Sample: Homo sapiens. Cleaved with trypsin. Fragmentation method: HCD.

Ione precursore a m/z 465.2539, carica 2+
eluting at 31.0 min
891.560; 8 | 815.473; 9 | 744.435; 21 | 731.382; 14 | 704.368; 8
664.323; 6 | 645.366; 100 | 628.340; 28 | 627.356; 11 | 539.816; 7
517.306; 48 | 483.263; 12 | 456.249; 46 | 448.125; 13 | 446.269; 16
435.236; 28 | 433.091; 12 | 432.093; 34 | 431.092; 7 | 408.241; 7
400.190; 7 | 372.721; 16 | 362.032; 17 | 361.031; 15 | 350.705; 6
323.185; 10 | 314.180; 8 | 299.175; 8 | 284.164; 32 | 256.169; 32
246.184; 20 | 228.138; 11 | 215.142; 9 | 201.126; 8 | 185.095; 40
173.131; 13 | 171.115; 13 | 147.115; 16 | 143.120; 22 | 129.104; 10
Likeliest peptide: [+43.0058]-AAVQAAEVK
Est. probability: 0.90
Mods: carbamylation on the N-terminus; Elemental formula: C39H68N12O14; Calculated monoisotopic mass: 928.4978 Da; Precursor error: -4.9 ppm; Intensity explained: 51%; Backbone bonds with an ion: 7 of 8; Protein match: Lysine--tRNA ligase (KARS1, Q15046); Location: 2-10
Ions assigned: [(129.104, "y1-H2O"), (143.120, "internal-AV-CO"), (147.115, "y1"), (171.115, "internal-AV"), (228.138, "internal-VQ"), (246.184, "y2"), (299.175, "internal-AVQ"), (314.180, "y6-H2O²⁺"), (323.185, "y6²⁺"), (372.721, "y7²⁺"), (400.190, "internal-QAAE"), (408.241, "y8²⁺"), (446.269, "y4"), (517.306, "y5"), (627.356, "y6-H2O"), (628.340, "y6-NH3"), (645.366, "y6"), (744.435, "y7"), (815.473, "y8")]